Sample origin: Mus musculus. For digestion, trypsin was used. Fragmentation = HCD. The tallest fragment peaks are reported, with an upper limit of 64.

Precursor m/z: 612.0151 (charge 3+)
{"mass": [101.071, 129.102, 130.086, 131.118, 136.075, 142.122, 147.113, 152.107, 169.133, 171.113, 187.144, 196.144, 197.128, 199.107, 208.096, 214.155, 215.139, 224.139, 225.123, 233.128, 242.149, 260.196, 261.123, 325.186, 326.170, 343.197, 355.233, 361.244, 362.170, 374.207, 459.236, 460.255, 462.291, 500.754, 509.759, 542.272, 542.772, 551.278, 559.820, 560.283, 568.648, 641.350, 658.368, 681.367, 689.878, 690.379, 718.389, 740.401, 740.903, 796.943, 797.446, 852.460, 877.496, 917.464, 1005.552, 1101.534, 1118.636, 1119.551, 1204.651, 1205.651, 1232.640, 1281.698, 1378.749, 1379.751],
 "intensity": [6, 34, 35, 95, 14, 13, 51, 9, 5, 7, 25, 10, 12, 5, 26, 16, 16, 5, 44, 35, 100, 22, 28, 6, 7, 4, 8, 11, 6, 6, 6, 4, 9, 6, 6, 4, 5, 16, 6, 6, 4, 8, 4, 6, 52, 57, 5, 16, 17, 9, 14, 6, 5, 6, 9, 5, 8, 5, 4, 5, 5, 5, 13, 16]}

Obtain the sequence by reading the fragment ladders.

The precursor m/z of 612.0151 at charge 3+ translates to a neutral mass of 1833.023 Da.

Reading the y ions from the C-terminus, with water plus a proton (19.018) as the start:
y1 147.113: +128.095 = K
y2 260.196: +113.083 = L/I
y3 361.244: +101.048 = T
y4 462.291: +101.047 = T
y 877.496: +415.205 = an unresolved gap
y 1005.552: +128.056 = Q
y 1118.636: +113.084 = L/I
y 1281.698: +163.062 = Y
y 1378.749: +97.051 = P
Beyond the last y ion, up to the whole peptide (MH+): 455.28 = an unresolved gap

b fragments, read from the N-terminus, starting with one proton (1.007):
b2 242.149: +241.142 = tentatively L/I + Q, order unknown
b3 355.233: +113.084 = L/I

Given the precursor mass, the b ion at 355.233 and the y ion at 1378.749 break bonds that are 101.06 apart: T

From these steps alone: [241.142]LTPYLQ[415.205]TTLK. L is written for L/I.

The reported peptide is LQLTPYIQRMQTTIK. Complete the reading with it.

241.142 = LQ (calculated 241.143)
415.205 = RMQ (calculated 415.200)
The whole peptide comes to 1833.018 Da, against 1833.023 measured.

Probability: 99%
Labelled peaks: y1 +K at 147.113; y2 +I at 260.196; y3 +T at 361.244; y4 +T at 462.291; y7 +RMQ at 877.496; y8 +Q at 1005.552; y9 +I at 1118.636; y9^2 at 559.820; y10 +Y at 1281.698; y10^2 at 641.350; y11 +P at 1378.749; y11^2 at 689.878; y12^2 +T at 740.401; y13^2 +L at 796.943; b2 +LQ at 242.149; b3 +L at 355.233; y1-H2O at 129.102; y1-NH3 at 130.086; y11-NH3^2 at 681.367; y14-NH3^2 at 852.460; b2-H2O at 224.139; b2-NH3 at 225.123; a2 at 214.155; internal TP-CO at 171.113; internal LT-CO at 187.144; internal LT-H2O at 197.128; internal TP at 199.107; internal LT at 215.139; internal PY-CO at 233.128; internal PY at 261.123; internal QLT-H2O at 325.186; internal QLT at 343.197; internal TPY at 362.170; internal PYI at 374.207; internal PYIQR at 658.368; imm Q at 101.071; imm Y at 136.075; y11^2 iso1 at 690.379; y12^2 iso1 at 740.903; y13^2 iso1 at 797.446; y11 iso1 at 1379.751